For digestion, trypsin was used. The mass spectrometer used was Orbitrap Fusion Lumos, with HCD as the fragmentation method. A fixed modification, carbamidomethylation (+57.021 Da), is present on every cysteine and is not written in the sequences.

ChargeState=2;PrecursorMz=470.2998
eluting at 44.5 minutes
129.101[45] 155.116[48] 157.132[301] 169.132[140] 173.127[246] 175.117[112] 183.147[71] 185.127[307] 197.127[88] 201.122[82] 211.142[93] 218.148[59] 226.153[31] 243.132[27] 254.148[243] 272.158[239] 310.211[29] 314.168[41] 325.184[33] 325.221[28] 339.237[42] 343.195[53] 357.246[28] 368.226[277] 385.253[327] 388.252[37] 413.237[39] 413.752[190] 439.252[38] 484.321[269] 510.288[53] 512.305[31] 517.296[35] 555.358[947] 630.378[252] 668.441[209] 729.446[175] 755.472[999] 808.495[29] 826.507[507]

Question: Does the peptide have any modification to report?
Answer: No.

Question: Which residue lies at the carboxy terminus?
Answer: Arginine, R.

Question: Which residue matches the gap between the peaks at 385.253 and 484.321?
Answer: Spacing 99.068 -> valine (V), residue mass 99.068.

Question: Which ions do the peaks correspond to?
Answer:
175.117	y1 +R
385.253	y3 +PL
484.321	y4 +V
555.358	y5 +A
668.441	y6 +I
755.472	y7 +S
826.507	y8 +A
185.127	b2 +IA
272.158	b3 +S
368.226	y3-NH3
808.495	y8-H2O
254.148	b3-H2O
157.132	a2
169.132	VP-CO internal
173.127	SI-CO internal
183.147	PL-CO internal
197.127	VP internal
201.122	SI internal
211.142	PL internal
310.211	VPL internal
343.195	ASIA internal

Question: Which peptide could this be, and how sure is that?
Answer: IASIAVPLR, confident, 99%

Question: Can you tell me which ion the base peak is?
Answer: The annotation at m/z 755.472 is y7, which stands for the last 7 residues (SIAVPLR), charge 1+.

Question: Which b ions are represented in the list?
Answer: b2 and b3.

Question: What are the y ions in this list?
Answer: y1, y3, y4, y5, y6, y7 and y8.